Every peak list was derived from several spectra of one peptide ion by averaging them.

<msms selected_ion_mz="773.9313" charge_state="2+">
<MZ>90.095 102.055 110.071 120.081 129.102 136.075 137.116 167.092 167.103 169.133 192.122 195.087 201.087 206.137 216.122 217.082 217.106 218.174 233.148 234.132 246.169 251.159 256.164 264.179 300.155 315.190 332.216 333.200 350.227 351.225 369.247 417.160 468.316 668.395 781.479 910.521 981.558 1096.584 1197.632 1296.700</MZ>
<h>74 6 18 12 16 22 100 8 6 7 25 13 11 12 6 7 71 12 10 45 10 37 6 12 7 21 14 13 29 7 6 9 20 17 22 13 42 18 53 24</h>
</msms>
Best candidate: NK(+8)VTDAEIAEVLAR(+10) - high, 99%
Mods: a heavy SILAC label on K2 and a heavy SILAC label on R14
Formula: C53[13C]12H113N13[15N]6O23
Theoretical neutral mass: 1545.8481 Da
Share of listed intensity explained: 48%
Source protein: Chaperone protein ClpB (clpB, P63284)
Residues: 529-542
Species: Escherichia coli
Order taken from the database: N1-K2, A9-E10, A13-R14
Peak annotations:
256.16  y2
369.25  y3
468.32  y4
668.40  y6
781.48  y7
910.52  y8
981.56  y9
1096.58  y10
1197.63  y11
1296.70  y12
251.16  b2
350.23  b3
233.15  b2-H2O
234.13  b2-NH3
332.22  b3-H2O
333.20  b3-NH3
201.09  int. AE
217.08  int. TD
300.16  int. AEV
417.16  int. TDAE
102.06  immonium E
351.23  b3 M+1

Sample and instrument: The sample is from Escherichia coli. How were the ions fragmented? By HCD.